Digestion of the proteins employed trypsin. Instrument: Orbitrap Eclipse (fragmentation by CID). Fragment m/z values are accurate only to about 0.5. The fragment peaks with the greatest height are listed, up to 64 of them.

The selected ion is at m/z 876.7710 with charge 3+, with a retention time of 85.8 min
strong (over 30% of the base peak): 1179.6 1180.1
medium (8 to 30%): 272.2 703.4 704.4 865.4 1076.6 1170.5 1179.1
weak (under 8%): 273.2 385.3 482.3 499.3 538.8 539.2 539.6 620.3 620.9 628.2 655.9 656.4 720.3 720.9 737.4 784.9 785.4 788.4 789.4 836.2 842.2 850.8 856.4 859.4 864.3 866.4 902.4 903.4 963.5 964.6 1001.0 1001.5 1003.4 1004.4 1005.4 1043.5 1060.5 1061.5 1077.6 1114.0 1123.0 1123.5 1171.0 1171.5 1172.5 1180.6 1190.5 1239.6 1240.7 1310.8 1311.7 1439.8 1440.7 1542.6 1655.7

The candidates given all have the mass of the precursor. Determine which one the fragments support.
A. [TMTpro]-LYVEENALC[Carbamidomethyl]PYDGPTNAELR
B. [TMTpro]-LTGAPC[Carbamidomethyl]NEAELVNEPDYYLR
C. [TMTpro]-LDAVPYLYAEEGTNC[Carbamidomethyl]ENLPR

The answer is [TMTpro]-LDAVPYLYAEEGTNC[Carbamidomethyl]ENLPR, option C.

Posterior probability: 99%
Annotation:
y2 272.2
y3 385.3
y4 499.3
y5 628.2
b4 703.4
b4 M+1 704.4
b10++ 720.3
b11++ 784.9
y6 788.4
y6 M+1 789.4
y7 902.4
y7 M+1 903.4
b15++ 1001.0
y8 1003.4
y9-NH3 1043.5
y9 1060.5
y9 M+1 1061.5
b7 1076.6
b7 M+1 1077.6
b18-H2O++ or b18-NH3++ 1170.5
b18++ 1179.1
b8 1239.6
b8 M+1 1240.7
b9 1310.8
b9 M+1 1311.7
b10 1439.8